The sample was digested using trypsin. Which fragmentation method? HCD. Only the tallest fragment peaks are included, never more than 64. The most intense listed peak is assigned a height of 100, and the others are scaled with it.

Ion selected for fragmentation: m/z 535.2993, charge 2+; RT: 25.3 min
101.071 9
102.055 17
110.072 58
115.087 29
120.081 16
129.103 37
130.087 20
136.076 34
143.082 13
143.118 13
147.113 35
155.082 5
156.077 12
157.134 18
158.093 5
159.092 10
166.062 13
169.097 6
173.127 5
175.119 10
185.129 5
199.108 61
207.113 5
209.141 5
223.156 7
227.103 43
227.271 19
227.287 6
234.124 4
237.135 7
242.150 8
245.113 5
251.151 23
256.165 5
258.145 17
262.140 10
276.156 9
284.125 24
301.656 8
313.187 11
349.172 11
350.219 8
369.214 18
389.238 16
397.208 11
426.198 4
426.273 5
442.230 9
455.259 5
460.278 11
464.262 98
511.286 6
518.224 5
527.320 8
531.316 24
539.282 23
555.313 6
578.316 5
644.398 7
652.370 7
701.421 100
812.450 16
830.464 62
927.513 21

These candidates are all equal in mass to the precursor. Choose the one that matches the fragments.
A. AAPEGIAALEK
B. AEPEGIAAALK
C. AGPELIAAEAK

Choose A, AAPEGIAALEK.

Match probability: 0.99
Ion assignments: imm E (102.055), a2 (115.087), y1-H2O (129.103), y1-NH3 (130.087), b2 (143.082), y1 (147.113), internal-IA-CO (157.134), internal-AP (169.097), internal-IA (185.129), internal-PE-CO (199.108), internal-PE (227.103), internal-GIA (242.150), internal-IAA (256.165), y2-H2O (258.145), y2 (276.156), internal-PEG (284.125), internal-GIAA (313.187), y3 (389.238), internal-PEGI (397.208), b5 (426.198), y9-H2O++ (455.259), y4 (460.278), y9++ (464.262), a6 (511.286), y5 (531.316), b6 (539.282), y6 (644.398), y7 (701.421), y8-H2O (812.450), y8 (830.464), y9 (927.513)